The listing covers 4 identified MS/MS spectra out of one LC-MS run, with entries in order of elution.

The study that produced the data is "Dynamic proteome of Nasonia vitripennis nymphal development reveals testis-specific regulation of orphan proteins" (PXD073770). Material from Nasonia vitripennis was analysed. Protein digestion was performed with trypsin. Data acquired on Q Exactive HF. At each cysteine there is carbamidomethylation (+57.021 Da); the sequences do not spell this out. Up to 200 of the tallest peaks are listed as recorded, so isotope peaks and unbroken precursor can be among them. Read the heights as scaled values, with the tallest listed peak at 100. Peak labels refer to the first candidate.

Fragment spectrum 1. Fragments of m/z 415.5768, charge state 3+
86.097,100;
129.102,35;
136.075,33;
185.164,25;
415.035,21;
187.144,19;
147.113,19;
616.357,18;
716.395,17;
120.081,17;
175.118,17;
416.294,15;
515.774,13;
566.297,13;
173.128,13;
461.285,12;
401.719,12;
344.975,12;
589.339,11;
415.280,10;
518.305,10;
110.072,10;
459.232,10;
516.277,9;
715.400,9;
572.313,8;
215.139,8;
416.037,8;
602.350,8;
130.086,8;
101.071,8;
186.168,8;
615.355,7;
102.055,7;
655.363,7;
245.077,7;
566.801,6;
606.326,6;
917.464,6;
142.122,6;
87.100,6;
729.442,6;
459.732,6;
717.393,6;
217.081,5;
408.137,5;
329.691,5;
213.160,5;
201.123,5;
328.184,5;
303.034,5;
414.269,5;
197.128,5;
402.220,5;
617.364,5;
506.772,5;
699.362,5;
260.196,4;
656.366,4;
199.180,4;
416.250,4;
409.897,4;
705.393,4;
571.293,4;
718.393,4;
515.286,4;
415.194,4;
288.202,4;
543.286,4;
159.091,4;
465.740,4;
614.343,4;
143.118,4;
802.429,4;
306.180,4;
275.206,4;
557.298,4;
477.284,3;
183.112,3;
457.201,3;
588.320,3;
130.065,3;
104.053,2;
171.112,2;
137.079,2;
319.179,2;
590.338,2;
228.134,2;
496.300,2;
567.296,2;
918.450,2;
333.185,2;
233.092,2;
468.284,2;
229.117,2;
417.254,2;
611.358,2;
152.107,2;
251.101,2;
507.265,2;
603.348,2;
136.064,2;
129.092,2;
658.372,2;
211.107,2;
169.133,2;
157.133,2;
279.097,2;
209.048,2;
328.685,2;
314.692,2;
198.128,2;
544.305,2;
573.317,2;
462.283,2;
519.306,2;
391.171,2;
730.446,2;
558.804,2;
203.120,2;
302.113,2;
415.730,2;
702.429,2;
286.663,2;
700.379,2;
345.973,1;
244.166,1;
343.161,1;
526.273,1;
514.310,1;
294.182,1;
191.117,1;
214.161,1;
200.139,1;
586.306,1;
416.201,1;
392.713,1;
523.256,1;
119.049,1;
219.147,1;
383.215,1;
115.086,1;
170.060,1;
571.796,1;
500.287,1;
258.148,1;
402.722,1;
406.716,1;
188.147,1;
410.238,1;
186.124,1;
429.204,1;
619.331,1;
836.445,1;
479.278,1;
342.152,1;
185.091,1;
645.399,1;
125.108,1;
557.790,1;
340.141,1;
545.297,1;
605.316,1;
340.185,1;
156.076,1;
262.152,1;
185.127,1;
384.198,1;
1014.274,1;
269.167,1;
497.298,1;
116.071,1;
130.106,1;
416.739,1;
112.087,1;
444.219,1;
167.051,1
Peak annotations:
* 86.097 = imm L/I
* 129.102 = y1-H2O
* 147.113 = y1
* 461.285 = y4
* 589.339 = y5
* 572.313 = y5-NH3
* 130.086 = y1-NH3
* 101.071 = imm Q
* 87.100 = imm L/I 13C
* 409.897 = parent-NH3^3
* 415.194 = int LDW
* 543.286 = b4
* 159.091 = imm W
* 590.338 = y5 13C
* 573.317 = y5-NH3 13C
* 462.283 = y4 13C
* 558.804 = y9^2
* 702.429 = y6
* 286.663 = y5-NH3^2
* 526.273 = b4-NH3
* 392.713 = b6^2
* 340.185 = b3-NH3
* 130.106 = y1-H2O 13C
* 112.087 = imm R-NH3
Best hit: KLDWLQGTRK - 90%
Intensity explained: 26%
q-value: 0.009
Source protein: Failed axon connections (A0A7M7HDJ2)
Order not fixed by the main ion series: L2-W4, G7-R9
Probable co-eluting peptide: LTLDFHTNKR/3 at m/z 415.56, with y1 175.118, b2 215.139, y3 417.254, y4 518.305, y5 655.363, y6 802.429

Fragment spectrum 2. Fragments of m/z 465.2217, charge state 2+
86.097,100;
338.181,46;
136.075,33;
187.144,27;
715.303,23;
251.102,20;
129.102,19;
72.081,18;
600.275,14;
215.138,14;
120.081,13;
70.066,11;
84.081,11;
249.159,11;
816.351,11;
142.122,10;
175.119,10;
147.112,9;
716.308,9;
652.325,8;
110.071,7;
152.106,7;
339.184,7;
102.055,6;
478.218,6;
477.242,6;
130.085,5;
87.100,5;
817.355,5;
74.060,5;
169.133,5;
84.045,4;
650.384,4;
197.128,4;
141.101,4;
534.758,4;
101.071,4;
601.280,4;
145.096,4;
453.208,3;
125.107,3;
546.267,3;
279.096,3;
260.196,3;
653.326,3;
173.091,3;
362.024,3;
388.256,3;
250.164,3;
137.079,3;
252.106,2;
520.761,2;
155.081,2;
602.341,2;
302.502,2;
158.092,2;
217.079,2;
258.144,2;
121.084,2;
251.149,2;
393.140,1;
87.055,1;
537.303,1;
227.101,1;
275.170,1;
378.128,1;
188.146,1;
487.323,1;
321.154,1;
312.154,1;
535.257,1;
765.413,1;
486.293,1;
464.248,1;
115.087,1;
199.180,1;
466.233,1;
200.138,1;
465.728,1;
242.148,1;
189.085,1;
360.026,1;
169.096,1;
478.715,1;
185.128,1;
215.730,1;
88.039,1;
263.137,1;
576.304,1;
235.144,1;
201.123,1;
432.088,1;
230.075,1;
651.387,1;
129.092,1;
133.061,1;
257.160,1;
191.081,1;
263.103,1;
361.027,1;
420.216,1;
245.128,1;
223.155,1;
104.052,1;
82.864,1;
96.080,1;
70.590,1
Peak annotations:
* 86.097 = imm L/I
* 338.181 = y2
* 136.075 = imm Y
* 187.144 = a2
* 715.303 = y5
* 251.102 = int DY-CO
* 600.275 = y4
* 215.138 = b2
* 120.081 = imm F
* 816.351 = y6
* 175.119 = y1
* 716.308 = y5 13C
* 339.184 = y2 13C
* 87.100 = imm L/I 13C
* 817.355 = y6 13C
* 74.060 = imm T
* 197.128 = b2-H2O
* 601.280 = y4 13C
* 453.208 = y3
* 279.096 = int DY
* 137.079 = imm Y 13C
* 252.106 = int DY-CO 13C
* 158.092 = y1-NH3
* 217.079 = int TD
* 121.084 = imm F 13C
* 378.128 = int DFD
* 188.146 = a2 13C
* 321.154 = y2-NH3
* 312.154 = b3-H2O
* 189.085 = int TD-CO
* 88.039 = imm D
* 263.103 = int DF
Best hit: LTDFDYR - 99%
Intensity explained: 61%
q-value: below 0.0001
Order not fixed by the main ion series: none

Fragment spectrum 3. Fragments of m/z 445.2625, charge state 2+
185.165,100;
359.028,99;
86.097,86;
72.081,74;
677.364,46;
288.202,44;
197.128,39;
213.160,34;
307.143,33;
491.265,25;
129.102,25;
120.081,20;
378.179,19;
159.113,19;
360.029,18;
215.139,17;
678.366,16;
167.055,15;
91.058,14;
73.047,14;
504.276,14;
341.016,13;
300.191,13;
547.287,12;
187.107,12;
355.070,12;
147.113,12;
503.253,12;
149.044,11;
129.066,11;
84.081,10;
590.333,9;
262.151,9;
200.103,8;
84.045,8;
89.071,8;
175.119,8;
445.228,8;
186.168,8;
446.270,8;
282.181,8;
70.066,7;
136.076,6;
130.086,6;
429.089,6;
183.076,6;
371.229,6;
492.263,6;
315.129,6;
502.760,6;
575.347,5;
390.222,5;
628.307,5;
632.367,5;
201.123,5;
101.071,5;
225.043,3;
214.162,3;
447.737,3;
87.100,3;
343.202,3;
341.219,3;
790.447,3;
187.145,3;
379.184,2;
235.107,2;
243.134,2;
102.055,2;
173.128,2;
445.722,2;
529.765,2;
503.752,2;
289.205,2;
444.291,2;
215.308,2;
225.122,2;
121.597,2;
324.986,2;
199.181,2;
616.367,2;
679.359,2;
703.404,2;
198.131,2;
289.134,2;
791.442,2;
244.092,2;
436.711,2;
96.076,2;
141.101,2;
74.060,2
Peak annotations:
* 185.165 = a2
* 86.097 = imm L/I
* 72.081 = imm V
* 677.364 = y6
* 213.160 = b2
* 307.143 = y2
* 491.265 = y4
* 129.102 = y1-H2O
* 378.179 = y3
* 159.113 = int SV-CO
* 678.366 = y6 13C
* 300.191 = b3
* 187.107 = int SV
* 147.113 = y1
* 84.081 = imm K-NH3
* 590.333 = y5
* 186.168 = a2 13C
* 282.181 = b3-H2O
* 130.086 = y1-NH3
* 371.229 = int SVLA
* 201.123 = int LS
* 214.162 = b2 13C
* 87.100 = imm L/I 13C
* 790.447 = y7
* 379.184 = y3 13C
* 173.128 = int LS-CO
* 289.134 = y2-H2O
Best hit: VLSVLACK - 99%
Intensity explained: 51%
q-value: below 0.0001
Source protein: ethanolamine-phosphate cytidylyltransferase (100117898, A0A7M7G492)
Order not fixed by the main ion series: none

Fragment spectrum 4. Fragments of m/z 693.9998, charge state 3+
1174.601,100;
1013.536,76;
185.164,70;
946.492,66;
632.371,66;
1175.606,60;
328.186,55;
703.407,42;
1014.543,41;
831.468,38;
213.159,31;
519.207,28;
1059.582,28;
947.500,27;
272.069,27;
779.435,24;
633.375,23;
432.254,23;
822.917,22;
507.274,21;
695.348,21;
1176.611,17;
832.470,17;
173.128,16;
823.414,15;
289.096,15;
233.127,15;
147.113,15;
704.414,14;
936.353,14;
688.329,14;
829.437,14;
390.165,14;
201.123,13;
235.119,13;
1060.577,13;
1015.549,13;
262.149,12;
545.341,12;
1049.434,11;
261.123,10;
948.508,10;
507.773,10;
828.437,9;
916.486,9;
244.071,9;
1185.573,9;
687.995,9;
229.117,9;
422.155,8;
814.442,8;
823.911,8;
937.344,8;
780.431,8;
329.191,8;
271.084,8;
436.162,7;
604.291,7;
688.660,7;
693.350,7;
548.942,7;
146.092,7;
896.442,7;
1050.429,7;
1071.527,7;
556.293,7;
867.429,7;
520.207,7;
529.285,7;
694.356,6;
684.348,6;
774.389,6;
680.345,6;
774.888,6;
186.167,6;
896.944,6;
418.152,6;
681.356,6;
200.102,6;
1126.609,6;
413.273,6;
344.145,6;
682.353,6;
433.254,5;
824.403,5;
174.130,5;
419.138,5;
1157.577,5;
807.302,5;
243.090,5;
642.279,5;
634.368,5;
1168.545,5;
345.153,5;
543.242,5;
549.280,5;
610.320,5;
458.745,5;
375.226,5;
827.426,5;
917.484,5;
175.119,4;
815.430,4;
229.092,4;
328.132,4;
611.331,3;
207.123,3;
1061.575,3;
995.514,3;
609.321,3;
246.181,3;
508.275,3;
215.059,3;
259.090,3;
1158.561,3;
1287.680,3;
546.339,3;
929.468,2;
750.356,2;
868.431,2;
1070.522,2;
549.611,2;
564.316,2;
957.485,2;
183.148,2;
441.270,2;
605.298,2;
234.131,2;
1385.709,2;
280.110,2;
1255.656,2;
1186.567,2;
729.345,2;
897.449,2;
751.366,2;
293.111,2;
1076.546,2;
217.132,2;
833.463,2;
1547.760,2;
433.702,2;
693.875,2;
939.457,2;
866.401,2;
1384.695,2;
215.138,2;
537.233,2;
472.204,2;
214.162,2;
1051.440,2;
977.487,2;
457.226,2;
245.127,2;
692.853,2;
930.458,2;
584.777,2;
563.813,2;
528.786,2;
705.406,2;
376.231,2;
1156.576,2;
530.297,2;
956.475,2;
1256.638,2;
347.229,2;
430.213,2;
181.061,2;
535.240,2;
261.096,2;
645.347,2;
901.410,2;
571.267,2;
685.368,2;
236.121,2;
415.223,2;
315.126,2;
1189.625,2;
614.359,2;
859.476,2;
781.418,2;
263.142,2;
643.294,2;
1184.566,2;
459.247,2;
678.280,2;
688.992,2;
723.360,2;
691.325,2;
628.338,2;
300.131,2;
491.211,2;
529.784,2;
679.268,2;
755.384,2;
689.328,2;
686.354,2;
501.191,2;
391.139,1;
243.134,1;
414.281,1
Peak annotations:
* 1013.536 = y9
* 632.371 = y6
* 1014.543 = y9 13C
* 519.207 = int PYEE
* 272.069 = b2-NH3
* 779.435 = y7
* 633.375 = y6 13C
* 822.917 = y14^2
* 507.274 = y9^2
* 823.414 = y14^2 13C
* 289.096 = b2
* 147.113 = y1
* 936.353 = b7-H2O
* 688.329 = parent-NH3^3
* 390.165 = int PYE
* 1015.549 = y9 13C2
* 1049.434 = b8-H2O
* 507.773 = y9^2 13C
* 916.486 = y8
* 687.995 = parent-H2O^3
* 422.155 = int YEE
* 823.911 = y14^2 13C2
* 937.344 = b7-NH3
* 780.431 = y7 13C
* 271.084 = b2-H2O
* 436.162 = b3
* 688.660 = parent-NH3^3 13C
* 548.942 = y14^3
* 896.442 = y15^2
* 1050.429 = b8-H2O 13C
* 520.207 = int PYEE 13C
* 684.348 = y12-NH3^2
* 774.389 = y13^2
* 774.888 = y13^2 13C
* 896.944 = y15^2 13C
* 418.152 = b3-H2O
* 1126.609 = y10
* 419.138 = b3-NH3
* 807.302 = b6-H2O
* 642.279 = b10-H2O^2
* 549.280 = y14^3 13C
* 458.745 = y8^2
* 917.484 = y8 13C
* 995.514 = y9-H2O
* 246.181 = y2
* 508.275 = y9^2 13C2
* 549.611 = y14^3 13C2
* 564.316 = y10^2 13C
* 1385.709 = y12 13C
* 1255.656 = y11
* 729.345 = int PYEEIP
* 897.449 = y15^2 13C2
* 1547.760 = y13
* 1384.695 = y12
* 537.233 = int FPYE
* 1051.440 = b8-H2O 13C2
* 563.813 = y10^2
* 347.229 = y3
* 535.240 = int YEEI
* 261.096 = a2
* 614.359 = y6-H2O
* 459.247 = y8^2 13C
* 678.280 = b5-H2O
* 688.992 = parent-NH3^3 13C2
* 628.338 = y11^2
* 689.328 = parent-NH3^3 13C3
Best hit: QCFPYEEIPHFPTSTVK - 99%
Intensity explained: 37%
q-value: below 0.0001
Source protein: Purine nucleoside phosphorylase (100121298, A0A7M7QQX2)
Order not fixed by the main ion series: Q1-C2, P12-S14
Probable co-eluting peptide: VIDLDQASLGLSR/2 at m/z 693.88, with y1 175.119, b2 213.159, y2 262.149, b3 328.186, y4 432.254, b4 441.270, y5 545.341, b5 556.293, y7 703.407, y8 831.468, y9 946.492, y10 1059.582, y11 1174.601, y12 1287.680